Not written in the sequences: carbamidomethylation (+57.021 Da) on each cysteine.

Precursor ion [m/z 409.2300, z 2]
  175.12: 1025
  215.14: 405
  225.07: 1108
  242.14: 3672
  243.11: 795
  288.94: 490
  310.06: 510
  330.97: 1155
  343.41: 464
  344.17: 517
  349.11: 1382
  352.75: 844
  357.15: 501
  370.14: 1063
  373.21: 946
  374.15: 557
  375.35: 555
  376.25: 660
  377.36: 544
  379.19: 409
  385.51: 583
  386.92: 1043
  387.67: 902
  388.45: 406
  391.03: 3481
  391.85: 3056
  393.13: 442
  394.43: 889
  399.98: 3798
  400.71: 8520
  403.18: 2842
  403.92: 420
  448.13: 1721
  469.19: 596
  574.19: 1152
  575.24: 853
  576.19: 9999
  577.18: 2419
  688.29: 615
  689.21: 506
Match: LQQVSSR
Estimated probability: 0.95
Modified residues: none
Monoisotopic mass: 816.4454 Da
Bond coverage: 5 of 6
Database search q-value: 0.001
Source protein: HTH-type transcriptional regulator BetI (betI, Q8X6C3)
Residues: 125-131
Species: Escherichia coli
Matched peaks: {"y1": 175.12, "y3": 349.11, "y4": 448.13, "y5": 576.19, "y6++": 352.75, "b2": 242.14, "b3": 370.14, "b4": 469.19, "b2-NH3": 225.07, "p-H2O++": 399.98, "y5 13C": 577.18}

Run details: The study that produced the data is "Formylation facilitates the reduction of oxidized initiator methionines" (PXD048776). This one is from Escherichia coli. Conditions of this sample: method: C18 nanoLC, Orbitrap Fusion Lumos, positive mode, DDA CID. Cleaved with trypsin. Fragment ions were generated by CID. Fragments were measured at unit resolution, so match them within 0.5 m/z.